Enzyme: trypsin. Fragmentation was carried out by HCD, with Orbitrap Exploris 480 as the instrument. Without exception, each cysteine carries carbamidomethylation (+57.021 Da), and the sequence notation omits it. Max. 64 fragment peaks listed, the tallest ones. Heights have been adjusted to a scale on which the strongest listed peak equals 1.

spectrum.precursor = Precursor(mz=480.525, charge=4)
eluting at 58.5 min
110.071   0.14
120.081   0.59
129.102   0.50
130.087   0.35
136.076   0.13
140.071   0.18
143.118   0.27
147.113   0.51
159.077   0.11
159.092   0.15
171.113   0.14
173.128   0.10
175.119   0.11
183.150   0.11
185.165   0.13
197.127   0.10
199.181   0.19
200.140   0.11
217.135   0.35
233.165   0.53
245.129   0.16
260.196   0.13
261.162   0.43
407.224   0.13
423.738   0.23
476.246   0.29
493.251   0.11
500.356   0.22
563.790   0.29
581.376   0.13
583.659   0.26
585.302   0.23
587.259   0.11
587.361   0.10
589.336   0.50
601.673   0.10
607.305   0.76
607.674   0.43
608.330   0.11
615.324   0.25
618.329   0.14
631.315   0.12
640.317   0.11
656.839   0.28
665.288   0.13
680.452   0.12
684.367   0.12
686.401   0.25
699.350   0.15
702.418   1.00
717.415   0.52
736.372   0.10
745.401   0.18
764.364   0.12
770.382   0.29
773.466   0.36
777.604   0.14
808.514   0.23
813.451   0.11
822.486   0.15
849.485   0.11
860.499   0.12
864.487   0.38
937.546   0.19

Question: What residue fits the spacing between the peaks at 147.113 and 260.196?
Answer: Delta = 113.083; match: leucine or isoleucine (L/I) (residue mass 113.084).

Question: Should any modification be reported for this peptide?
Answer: None to report.

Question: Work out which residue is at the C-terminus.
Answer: Lysine [K].

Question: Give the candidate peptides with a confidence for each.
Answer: VADRLEANLEQVHLALK
ID confidence: near certain

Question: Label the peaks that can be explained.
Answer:
110.071 → Imm-H
129.102 → y1-H2O
130.087 → y1-NH3
143.118 → a2
147.113 → y1
171.113 → b2
260.196 → y2
581.376 → y5
583.659 → y15 3+
684.367 → b6
937.546 → y8